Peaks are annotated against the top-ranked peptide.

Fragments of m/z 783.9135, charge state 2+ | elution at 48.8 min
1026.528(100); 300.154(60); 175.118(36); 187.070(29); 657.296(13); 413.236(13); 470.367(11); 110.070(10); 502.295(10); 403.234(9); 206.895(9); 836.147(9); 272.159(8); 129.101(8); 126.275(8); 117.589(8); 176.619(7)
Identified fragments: 175.118 = y1 | 502.295 = y4 | 1026.528 = y9 | 187.070 = b2 | 300.154 = b3 | 413.236 = b4 | 272.159 = a3
First choice: GEILQPNGQQVLDR (prob. 0.99)
PTMs: none; Calculated mass: 1565.8162 Da; Error: -2.4 ppm; Matched intensity: 74%; Bond coverage: 6 of 13; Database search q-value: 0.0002; Taxon: Nitrospira moscoviensis; Neutral mass: 1565.812 Da

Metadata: The material is from Nitrospira moscoviensis. Sample conditions: run type: fraction series; strain: M-1; genome: NZ_CP011801.1; material: cells; medium: NOB mineral salts medium with nitrite; setting: membrane bioreactor, steady state; extract: soluble protein fraction, high pH reversed-phase fractionated; fraction: high pH fraction 3. Proteins were cut into peptides with trypsin. The data come from Q Exactive.